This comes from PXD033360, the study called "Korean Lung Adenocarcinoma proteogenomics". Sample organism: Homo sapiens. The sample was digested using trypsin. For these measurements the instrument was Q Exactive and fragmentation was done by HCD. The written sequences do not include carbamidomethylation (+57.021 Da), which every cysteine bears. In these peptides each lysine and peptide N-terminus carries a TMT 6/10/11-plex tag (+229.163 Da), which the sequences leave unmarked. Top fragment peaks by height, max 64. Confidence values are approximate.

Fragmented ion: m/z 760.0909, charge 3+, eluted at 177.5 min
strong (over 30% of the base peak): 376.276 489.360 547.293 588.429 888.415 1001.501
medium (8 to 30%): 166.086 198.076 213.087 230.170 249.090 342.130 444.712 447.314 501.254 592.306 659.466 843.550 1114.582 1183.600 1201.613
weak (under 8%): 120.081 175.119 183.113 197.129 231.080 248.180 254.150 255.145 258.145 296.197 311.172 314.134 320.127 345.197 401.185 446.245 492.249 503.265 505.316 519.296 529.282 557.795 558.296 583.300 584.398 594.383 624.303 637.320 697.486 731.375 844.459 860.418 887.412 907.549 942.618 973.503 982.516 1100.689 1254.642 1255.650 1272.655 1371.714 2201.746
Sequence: DTTPDELLSAVM[Oxidation]TAVLK
Confidence in the match: 0.99
Runners-up: none
Modified residues: oxidation on M12
Theoretical neutral mass: 2277.2543 Da
Share of listed intensity explained: 77%
Protein: 3-ketoacyl-CoA thiolase, peroxisomal (ACAA1, P09110)
Location: 58-74
Organism: Homo sapiens
Observed mass: 2277.251 Da
Annotation: 213.087 (PD internal); 230.170 (whole tag); 231.080 (M[Oxidation]T-H2O internal); 249.090 (M[Oxidation]T internal); 258.145 (SAV internal); 314.134 (TPD internal); 320.127 (M[Oxidation]TA internal); 342.130 (PDE internal); 345.197 (b1); 376.276 (y1); 446.245 (b2); 489.360 (y2); 519.296 (a3); 529.282 (b3-H2O); 547.293 (b3); 588.429 (y3); 659.466 (y4); 843.550 (y6-CH4SO); 860.418 (a6); 888.415 (b6); 907.549 (y6); 942.618 (y7-CH4SO); 973.503 (a7); 1001.501 (b7); 1100.689 (y9-CH4SO); 1114.582 (b8); 1183.600 (b9-H2O); 1201.613 (b9); 1254.642 (b10-H2O); 1255.650 (b10-H2O 13C); 1272.655 (b10); 1371.714 (b11)